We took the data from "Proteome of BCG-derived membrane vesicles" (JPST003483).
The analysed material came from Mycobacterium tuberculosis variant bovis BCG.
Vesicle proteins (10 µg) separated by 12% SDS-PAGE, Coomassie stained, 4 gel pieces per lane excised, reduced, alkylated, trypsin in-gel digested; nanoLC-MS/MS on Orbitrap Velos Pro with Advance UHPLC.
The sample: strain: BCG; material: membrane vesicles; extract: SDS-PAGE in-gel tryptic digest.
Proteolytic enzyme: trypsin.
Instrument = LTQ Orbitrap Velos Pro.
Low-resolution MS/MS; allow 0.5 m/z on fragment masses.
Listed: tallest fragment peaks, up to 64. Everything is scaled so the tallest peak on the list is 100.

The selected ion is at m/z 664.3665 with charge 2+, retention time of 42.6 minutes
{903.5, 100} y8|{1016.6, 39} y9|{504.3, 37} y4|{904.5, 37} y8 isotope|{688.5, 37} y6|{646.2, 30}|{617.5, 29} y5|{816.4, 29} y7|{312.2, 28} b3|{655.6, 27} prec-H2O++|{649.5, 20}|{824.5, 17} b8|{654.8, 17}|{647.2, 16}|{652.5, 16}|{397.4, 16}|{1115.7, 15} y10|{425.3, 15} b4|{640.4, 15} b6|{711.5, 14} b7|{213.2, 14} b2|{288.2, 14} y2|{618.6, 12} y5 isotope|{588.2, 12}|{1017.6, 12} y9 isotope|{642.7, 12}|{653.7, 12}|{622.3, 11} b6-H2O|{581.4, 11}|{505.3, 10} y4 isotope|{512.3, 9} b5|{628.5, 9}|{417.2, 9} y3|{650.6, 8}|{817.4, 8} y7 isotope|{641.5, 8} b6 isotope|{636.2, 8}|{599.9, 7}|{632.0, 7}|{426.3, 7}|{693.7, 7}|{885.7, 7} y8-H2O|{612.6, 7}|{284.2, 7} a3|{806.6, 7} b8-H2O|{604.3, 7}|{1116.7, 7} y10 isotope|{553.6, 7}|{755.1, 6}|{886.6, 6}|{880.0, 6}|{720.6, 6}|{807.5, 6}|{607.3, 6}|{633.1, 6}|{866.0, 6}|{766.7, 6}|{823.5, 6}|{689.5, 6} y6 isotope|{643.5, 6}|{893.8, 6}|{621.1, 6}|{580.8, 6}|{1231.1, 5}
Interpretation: PDVISQALSELR (almost certain, 99%)
PTMs: none
Calculated monoisotopic mass: 1326.7143 Da
Bonds covered: 9 of 11
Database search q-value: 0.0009
Taxon: Mycobacterium tuberculosis